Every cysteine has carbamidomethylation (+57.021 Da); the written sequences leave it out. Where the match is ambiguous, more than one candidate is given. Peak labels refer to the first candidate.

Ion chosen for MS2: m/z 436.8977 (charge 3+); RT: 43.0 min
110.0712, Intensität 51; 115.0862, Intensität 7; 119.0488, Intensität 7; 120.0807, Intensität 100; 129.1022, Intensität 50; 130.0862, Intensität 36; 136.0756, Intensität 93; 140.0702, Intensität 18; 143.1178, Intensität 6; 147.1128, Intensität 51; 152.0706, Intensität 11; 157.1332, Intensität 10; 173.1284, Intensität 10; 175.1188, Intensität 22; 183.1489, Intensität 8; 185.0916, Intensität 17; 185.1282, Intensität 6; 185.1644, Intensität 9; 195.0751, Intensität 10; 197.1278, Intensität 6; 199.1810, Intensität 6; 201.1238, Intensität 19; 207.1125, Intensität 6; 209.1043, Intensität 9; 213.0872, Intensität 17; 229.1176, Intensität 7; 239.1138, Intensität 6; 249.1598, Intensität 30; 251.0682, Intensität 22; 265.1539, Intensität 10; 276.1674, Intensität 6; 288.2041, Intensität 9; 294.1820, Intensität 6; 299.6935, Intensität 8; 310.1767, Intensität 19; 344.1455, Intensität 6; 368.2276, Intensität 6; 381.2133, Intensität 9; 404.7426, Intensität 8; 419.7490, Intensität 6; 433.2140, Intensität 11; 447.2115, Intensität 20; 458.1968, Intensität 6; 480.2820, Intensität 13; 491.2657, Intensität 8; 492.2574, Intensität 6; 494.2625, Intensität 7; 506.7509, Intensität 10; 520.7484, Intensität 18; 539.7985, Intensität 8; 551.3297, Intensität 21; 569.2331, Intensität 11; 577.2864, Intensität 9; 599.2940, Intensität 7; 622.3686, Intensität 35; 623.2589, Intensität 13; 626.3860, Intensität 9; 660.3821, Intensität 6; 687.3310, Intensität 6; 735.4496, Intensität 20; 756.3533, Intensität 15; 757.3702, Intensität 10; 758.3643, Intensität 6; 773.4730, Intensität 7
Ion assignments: Imm-F 120.0807, y1-H2O 129.1022, y1-NH3 130.0862, y1 147.1128, b2-H2O 213.0872, y4²⁺ 276.1674, int. DDI 344.1455, y6²⁺ 368.2276, y9²⁺ 539.7985, y4 551.3297, y5 622.3686, b6 687.3310, y6 735.4496, b7 758.3643
First choice: ETDDILAFTRK [firm]
Mods: none | Calculated monoisotopic mass: 1307.6721 Da | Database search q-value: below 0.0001 | Source protein: Zinc transporter ZIP12 (Slc39a12, Q5FWH7) | Protein positions: 162-172 | Organism: Mus musculus | Measured neutral mass: 1307.671 Da | Order not shown by the fragments: E1-T2, D3-I5, F8-R10

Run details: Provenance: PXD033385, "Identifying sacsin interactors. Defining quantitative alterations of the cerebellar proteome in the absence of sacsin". Organisms in this study: Homo sapiens and Mus musculus. The sample: strain: C57BL/6; material: cerebellum; genotype: wild type; extract: whole tissue lysate (8 M urea); method: Orbitrap Exploris 480. Proteolysis: trypsin. Fragmented by HCD.